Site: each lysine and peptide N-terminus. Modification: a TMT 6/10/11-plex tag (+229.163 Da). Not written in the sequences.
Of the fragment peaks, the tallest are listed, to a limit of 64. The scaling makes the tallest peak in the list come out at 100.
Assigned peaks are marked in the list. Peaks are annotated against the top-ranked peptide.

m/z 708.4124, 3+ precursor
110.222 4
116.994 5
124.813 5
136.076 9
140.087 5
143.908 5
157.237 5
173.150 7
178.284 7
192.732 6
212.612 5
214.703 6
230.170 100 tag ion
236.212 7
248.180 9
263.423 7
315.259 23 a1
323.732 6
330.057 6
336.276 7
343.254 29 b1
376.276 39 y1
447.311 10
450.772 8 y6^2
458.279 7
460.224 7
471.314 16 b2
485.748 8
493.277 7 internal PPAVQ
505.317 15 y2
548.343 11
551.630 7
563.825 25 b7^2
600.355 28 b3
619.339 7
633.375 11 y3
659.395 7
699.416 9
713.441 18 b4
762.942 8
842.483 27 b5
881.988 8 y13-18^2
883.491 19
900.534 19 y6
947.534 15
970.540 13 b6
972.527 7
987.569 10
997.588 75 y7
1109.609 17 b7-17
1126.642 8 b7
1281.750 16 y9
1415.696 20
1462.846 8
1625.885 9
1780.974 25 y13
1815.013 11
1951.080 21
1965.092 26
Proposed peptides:
- IQELEQRPPAVQEK, confident, 99%
Chemical formula: C88[13C]8H161N23[15N]2O28 | Mass error: +0.1 ppm | Cleavages seen: 11 of 13 | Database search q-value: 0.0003 | Protein match: Envoplakin (EVPL, A0A8P0SAJ2)

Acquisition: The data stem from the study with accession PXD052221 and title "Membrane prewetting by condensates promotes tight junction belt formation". Derived from Canis lupus familiaris. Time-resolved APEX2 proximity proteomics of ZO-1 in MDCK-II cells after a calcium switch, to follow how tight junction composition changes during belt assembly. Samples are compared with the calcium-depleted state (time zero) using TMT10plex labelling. Sample details: strain: MDCK-II. The peptides come from proteins digested with trypsin. Acquisition instrument: Orbitrap Fusion Lumos.